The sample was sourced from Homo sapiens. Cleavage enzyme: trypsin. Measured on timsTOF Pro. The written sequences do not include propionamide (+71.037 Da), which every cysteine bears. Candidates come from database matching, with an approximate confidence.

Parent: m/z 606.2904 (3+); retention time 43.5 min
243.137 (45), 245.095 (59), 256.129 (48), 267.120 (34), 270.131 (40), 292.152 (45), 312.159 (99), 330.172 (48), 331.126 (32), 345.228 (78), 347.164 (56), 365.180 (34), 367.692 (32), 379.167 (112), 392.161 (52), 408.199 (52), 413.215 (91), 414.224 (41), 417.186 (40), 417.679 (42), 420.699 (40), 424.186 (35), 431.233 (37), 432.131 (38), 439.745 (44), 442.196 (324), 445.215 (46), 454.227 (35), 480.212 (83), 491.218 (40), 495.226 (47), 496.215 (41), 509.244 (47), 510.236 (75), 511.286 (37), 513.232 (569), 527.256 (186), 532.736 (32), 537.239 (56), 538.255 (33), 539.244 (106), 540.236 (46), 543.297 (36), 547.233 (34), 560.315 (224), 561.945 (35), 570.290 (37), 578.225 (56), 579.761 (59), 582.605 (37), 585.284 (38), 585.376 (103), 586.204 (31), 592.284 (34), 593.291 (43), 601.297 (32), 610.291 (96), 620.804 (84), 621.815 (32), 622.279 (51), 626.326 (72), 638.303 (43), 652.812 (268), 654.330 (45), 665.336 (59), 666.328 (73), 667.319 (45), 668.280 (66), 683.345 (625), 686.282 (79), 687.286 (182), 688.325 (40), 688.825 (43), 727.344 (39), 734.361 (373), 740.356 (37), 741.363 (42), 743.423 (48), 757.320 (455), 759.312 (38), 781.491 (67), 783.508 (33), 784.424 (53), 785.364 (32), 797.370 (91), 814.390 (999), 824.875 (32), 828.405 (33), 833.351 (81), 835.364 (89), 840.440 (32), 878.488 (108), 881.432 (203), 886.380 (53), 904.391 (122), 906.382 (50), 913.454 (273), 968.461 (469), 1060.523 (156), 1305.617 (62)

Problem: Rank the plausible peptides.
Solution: APSADAPM(ox)FVMGVNHEK, highly likely; APSADAP(ox)MFVMGVNHEK, less likely
Too few site-determining ions to place the modification firmly.

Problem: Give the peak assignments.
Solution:
245.095  internal PM(ox)
256.129  b3
392.161  internal PM(ox)F
408.199  internal GVNH
413.215  y3
424.186  b5-H2O
442.196  b5
495.226  b6-H2O
509.244  y4-H2O
510.236  y4-NH3
513.232  b6
527.256  y4
539.244  internal PSADAP
582.605  y16³⁺
592.284  b7-H2O
610.291  b7
626.326  y5
652.812  y11²⁺
665.336  y6-H2O
666.328  y6-NH3
683.345  y6
688.325  y12²⁺
688.825  y12²⁺ iso1
757.320  b8
797.370  y7-NH3
814.390  y7
824.875  y15²⁺
886.380  b9-H2O
904.391  b9
913.454  y8
1060.523  y9